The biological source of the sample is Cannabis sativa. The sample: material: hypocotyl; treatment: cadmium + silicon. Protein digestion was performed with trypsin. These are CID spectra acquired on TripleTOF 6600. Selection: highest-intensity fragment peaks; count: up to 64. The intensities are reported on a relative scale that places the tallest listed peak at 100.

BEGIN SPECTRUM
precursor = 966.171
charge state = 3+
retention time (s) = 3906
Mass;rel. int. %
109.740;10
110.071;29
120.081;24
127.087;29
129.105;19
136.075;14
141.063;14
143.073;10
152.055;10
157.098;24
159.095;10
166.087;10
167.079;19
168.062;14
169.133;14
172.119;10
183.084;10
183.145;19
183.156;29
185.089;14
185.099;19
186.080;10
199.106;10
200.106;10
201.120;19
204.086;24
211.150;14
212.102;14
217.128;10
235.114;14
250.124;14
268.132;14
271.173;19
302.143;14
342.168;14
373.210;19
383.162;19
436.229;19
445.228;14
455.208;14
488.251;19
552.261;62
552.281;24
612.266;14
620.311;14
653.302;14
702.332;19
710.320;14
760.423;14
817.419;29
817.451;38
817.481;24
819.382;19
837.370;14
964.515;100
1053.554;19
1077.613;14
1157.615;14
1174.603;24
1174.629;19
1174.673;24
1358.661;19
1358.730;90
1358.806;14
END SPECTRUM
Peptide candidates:
1. EAPVGFTPPELDPSTPSPIFGGSTGGLLR (good)
Mods: none; Calculated monoisotopic mass: 2895.4654 Da; Cleavages seen: 7 of 28; Residues the ladder does not order: E1-T7, P8-T15, P16-S17, G22-R29
What each peak is: {"y10": 964.515, "y14": 1358.730, "int PPELD": 552.261, "y9": 817.451, "Imm-F": 120.081, "y12": 1174.673, "y2-NH3": 271.173, "b7": 702.332, "int PELD": 455.208, "y8": 760.423, "y11": 1077.613, "y12-NH3": 1157.615}